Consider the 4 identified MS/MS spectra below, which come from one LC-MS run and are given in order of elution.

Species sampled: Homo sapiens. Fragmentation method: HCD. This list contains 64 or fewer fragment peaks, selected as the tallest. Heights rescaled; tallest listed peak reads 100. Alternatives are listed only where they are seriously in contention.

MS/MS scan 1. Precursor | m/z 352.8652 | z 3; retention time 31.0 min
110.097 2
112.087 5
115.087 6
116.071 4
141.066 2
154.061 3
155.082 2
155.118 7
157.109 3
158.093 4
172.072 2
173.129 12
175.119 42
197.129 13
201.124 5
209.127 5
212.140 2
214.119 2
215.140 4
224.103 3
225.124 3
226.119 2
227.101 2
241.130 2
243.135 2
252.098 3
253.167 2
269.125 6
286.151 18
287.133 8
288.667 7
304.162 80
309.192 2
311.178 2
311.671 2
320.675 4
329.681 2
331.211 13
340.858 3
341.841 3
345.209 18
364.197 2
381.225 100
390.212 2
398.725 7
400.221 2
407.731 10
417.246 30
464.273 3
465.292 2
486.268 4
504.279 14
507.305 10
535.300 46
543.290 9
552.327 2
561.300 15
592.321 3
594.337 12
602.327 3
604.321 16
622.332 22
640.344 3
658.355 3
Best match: ELRPGSLER - 99%
Error: +1.3 ppm
Bond coverage: 8 of 8
Protein match: Coagulation factor VII (F7, P08709)
Stretches of unproven order: none
Peak assignments: 112.087 -> imm(R-NH3) | 155.082 -> internal PG | 157.109 -> y1-H2O | 158.093 -> y1-NH3 | 173.129 -> internal SL-CO | 175.119 -> y1 | 201.124 -> internal SL | 209.127 -> y3^2+ | 215.140 -> a2 | 225.124 -> b2-H2O | 243.135 -> b2 | 286.151 -> y2-H2O | 287.133 -> y2-NH3 | 304.162 -> y2 | 311.671 -> b6-H2O^2+ | 320.675 -> b6^2+ | 329.681 -> y6^2+ | 381.225 -> b3-H2O | 398.725 -> y7-H2O^2+ | 400.221 -> y3-NH3 | 407.731 -> y7^2+ | 417.246 -> y3 | 464.273 -> y8^2+ | 486.268 -> y4-H2O | 504.279 -> y4 | 535.300 -> b5-H2O | 543.290 -> y5-H2O | 561.300 -> y5 | 622.332 -> b6-H2O | 640.344 -> b6 | 658.355 -> y6

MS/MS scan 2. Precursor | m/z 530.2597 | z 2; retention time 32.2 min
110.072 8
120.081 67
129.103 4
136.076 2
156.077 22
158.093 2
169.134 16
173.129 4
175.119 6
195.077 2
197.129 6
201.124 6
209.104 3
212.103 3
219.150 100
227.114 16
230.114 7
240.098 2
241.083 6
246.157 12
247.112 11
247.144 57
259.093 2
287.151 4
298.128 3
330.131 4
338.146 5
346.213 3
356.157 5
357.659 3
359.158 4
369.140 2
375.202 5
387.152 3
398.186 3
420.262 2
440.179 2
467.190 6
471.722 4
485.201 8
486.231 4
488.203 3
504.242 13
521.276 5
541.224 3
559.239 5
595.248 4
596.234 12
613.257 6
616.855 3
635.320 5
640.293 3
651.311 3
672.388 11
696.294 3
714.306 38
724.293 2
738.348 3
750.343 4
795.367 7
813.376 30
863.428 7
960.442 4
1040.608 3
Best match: VFVTQEEAH - 99%
Error: +1.5 ppm
Bond coverage: 8 of 8
Protein match: Coagulation factor VII (F7, P08709)
Stretches of unproven order: none
Peak assignments: 110.072 -> imm(H) | 120.081 -> imm(F) | 156.077 -> y1 | 173.129 -> internal VT-CO | 201.124 -> internal VT | 209.104 -> y2-H2O | 212.103 -> internal TQ-H2O | 219.150 -> a2 | 227.114 -> y2 | 230.114 -> internal TQ | 241.083 -> internal EE-H2O | 247.144 -> b2 | 259.093 -> internal EE | 298.128 -> y5-H2O^2+ | 330.131 -> internal EEA | 338.146 -> y3-H2O | 346.213 -> b3 | 356.157 -> y3 | 357.659 -> y6^2+ | 359.158 -> internal TQE | 369.140 -> internal QEE-H2O | 387.152 -> internal QEE | 398.186 -> y7-H2O^2+ | 467.190 -> y4-H2O | 471.722 -> y8-H2O^2+ | 485.201 -> y4 | 488.203 -> internal TQEE | 595.248 -> y5-H2O | 596.234 -> y5-NH3 | 613.257 -> y5 | 696.294 -> y6-H2O | 714.306 -> y6 | 795.367 -> y7-H2O | 813.376 -> y7 | 960.442 -> y8

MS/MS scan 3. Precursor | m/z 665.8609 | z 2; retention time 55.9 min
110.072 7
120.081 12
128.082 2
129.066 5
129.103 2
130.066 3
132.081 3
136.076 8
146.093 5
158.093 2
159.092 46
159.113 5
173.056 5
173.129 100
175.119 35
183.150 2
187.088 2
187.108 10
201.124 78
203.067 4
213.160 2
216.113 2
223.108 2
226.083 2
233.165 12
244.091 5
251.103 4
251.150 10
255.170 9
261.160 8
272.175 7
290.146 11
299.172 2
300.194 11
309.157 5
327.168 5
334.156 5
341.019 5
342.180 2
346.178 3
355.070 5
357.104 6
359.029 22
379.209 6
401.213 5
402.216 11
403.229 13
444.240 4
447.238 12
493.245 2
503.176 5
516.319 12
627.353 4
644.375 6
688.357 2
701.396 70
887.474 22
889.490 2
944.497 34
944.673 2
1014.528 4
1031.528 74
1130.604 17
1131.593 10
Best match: SLVSGWGQLLDR - 99%
Error: +2.4 ppm
Bond coverage: 10 of 11
Protein match: Coagulation factor VII (F7, P08709)
Stretches of unproven order: S1-L2
Peak assignments: 158.093 -> y1-NH3 | 159.092 -> imm(W) | 159.113 -> internal VS-CO | 173.129 -> a2 | 175.119 -> y1 | 187.108 -> internal VS | 201.124 -> b2 | 213.160 -> internal LV | 290.146 -> y2 | 299.172 -> internal GQL | 300.194 -> b3 | 403.229 -> y3 | 516.319 -> y4 | 627.353 -> y5-NH3 | 644.375 -> y5 | 701.396 -> y6 | 887.474 -> y7 | 944.497 -> y8 | 1031.528 -> y9 | 1130.604 -> y10

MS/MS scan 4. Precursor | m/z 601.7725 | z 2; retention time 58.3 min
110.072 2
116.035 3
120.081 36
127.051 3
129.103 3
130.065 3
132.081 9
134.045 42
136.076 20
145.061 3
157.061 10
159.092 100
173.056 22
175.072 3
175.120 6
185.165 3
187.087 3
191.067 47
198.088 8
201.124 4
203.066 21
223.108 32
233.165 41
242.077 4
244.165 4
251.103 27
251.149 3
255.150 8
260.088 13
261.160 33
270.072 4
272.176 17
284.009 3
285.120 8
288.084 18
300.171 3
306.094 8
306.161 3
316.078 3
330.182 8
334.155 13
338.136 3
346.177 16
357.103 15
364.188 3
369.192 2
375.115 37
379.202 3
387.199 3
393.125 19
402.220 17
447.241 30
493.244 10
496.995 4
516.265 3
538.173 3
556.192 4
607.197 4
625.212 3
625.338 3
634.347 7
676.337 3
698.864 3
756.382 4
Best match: LFWISYSDGD - 99%
Error: +1.1 ppm
Bond coverage: 7 of 9
Protein match: Coagulation factor VII (F7, P08709)
Stretches of unproven order: L1-F2, I4-S5
Peak assignments: 116.035 -> y1-H2O | 120.081 -> imm(F) | 134.045 -> y1 | 136.076 -> imm(Y) | 159.092 -> imm(W) | 173.056 -> y2-H2O | 175.072 -> internal SD-CO | 191.067 -> y2 | 201.124 -> internal IS | 203.066 -> internal SD | 223.108 -> internal SY-CO | 233.165 -> a2 | 242.077 -> internal SDG-H2O | 251.103 -> internal SY | 260.088 -> internal SDG | 261.160 -> b2 | 272.176 -> internal WI-CO | 288.084 -> y3-H2O | 300.171 -> internal WI | 306.094 -> y3 | 306.161 -> internal FW-CO | 334.155 -> internal FW | 338.136 -> internal SYS | 346.177 -> internal ISY-H2O | 364.188 -> internal ISY | 375.115 -> y4-H2O | 393.125 -> y4 | 447.241 -> b3 | 556.192 -> y5 | 625.212 -> y6-H2O